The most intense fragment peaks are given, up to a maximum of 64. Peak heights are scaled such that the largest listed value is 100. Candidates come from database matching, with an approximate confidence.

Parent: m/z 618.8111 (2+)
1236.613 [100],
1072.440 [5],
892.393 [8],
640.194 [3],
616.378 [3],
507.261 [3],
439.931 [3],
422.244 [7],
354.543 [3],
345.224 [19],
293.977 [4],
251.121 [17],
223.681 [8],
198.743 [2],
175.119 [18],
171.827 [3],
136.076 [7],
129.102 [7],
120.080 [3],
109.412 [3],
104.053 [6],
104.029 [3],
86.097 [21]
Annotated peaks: 86.097 imm(L/I) | 104.053 imm(M) | 120.080 imm(F) | 175.119 y1 | 251.121 a2 | 345.224 y3 | 422.244 y7²⁺ | 892.393 b7 | 1236.613 precursor
Match: MFDNLRDGLR - good, 90%
Modifications: none; Formula: C52H85N17O16S; Monoisotopic mass: 1235.6081 Da; Error: -0.4 ppm; Intensity explained: 78%; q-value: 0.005; Protein match: Signal recognition particle 54 kDa protein (srp54, A0A060HKW9); Protein's organism: Nitrososphaera viennensis; Order not fixed by the main ion series: M1-D3, N4-D7, G8-L9

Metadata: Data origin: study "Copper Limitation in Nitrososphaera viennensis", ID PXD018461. This sample is of Nitrososphaera viennensis EN76 origin. Digestion was done with trypsin. The mass spectrometer was Q Exactive Plus. Fragment m/z values are singly charged equivalents where a charge could be assigned, and as recorded otherwise.